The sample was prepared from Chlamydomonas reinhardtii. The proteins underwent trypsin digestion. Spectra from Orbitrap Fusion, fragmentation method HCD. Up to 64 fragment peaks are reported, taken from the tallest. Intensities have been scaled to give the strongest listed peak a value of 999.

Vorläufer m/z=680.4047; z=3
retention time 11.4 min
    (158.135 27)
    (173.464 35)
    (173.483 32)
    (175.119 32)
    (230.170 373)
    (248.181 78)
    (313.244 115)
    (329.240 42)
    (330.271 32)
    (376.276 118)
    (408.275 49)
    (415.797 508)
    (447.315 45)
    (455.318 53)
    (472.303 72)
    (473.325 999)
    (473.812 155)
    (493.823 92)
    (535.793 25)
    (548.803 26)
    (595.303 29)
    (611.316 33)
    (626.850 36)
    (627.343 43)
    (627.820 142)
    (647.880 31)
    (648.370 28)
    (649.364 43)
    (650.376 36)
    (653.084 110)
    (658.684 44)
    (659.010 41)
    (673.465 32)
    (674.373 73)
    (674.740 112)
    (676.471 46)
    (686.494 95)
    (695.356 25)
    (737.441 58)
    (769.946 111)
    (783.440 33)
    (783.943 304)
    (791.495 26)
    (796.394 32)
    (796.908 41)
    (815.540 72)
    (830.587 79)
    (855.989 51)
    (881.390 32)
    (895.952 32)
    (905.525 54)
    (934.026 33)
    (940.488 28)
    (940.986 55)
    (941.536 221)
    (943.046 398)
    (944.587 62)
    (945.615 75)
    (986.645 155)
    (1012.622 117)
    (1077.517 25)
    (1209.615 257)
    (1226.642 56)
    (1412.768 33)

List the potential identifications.
(+229.16)-VK(+229.16)EQC(+47.98)DK(+229.16)PK(+229.16)
Estimated confidence: probable, 90%

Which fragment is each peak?
intact tag at 230.170, b1 at 329.240, y1 at 376.276, b3^2+ at 408.275, y3^2+ at 415.797, y2-H2O at 455.318, b4^2+ at 472.303, y2 at 473.325, y5^2+ at 548.803, b2 at 686.494, b7^2+ at 783.943, b3 at 815.540, y3 at 830.587, y8^2+ at 855.989, y4 at 945.615, b6 at 1209.615

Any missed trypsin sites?
Cleavage did not occur after K2; the total is 1.

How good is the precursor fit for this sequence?
The theoretical m/z is 680.4041, which gives an error of +0.9 ppm.